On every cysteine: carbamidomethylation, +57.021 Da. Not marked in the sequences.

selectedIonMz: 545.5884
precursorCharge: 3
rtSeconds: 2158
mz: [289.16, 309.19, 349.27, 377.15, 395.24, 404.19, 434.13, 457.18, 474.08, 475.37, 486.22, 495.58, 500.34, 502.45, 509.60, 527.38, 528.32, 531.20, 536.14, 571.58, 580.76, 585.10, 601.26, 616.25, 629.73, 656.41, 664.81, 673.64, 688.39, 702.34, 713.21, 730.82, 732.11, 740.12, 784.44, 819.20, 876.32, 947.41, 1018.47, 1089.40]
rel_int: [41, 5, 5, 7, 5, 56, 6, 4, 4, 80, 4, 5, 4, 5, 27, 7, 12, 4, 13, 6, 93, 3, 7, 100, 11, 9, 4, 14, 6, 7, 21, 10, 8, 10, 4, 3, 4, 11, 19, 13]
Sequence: unidentified
Precursor neutral mass: 1633.743 Da

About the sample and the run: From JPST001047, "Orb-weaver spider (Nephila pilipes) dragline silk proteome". Species of origin: Nephila pilipes. The sample: material: dragline silk. Protein digestion was performed with trypsin. The mass spectrometer was LTQ Orbitrap. Fragments were measured at unit resolution, so match them within 0.5 m/z.